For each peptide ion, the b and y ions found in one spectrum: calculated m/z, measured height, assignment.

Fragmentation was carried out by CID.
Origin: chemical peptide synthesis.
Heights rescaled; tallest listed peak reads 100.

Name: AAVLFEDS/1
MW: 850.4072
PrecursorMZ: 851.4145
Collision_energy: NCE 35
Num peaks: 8
350.119 1 y3
355.234 4 b4
497.188 10 y4
502.302 17 b5
610.272 13 y5
631.345 31 b6
709.340 7 y6
746.372 100 b7

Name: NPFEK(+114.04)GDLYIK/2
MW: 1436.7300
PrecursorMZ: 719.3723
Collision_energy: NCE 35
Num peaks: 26
260.197 8 y2
326.189 3 y5^2+
354.700 6 y6^2+
359.171 5 b3
423.260 12 y3
451.704 5 b7^2+
475.769 12 y7^2+
488.214 4 b4
508.246 5 b8^2+
536.344 23 y4
540.290 3 y8^2+
589.777 8 b9^2+
613.824 73 y9^2+
646.320 8 b10^2+
651.371 3 y5
662.351 100 y10^2+
708.393 27 y6
730.352 4 b5
787.373 3 b6
902.400 15 b7
950.531 12 y7
1015.484 2 b8
1079.573 15 y8
1178.548 6 b9
1226.642 4 y9
1291.632 12 b10

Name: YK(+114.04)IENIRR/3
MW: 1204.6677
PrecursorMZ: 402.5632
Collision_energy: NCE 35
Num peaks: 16
136.074 13 Imm-Y
175.119 19 y1
222.656 2 y3^2+
279.677 55 y4^2+
324.671 12 b4^2+
331.220 6 y2
381.693 2 b5^2+
400.741 17 y6^2+
406.208 13 b2
444.304 2 y3
516.285 9 b7^2+
519.293 5 b3
521.809 100 y7^2+
558.347 5 y4
648.335 3 b4
687.390 2 y5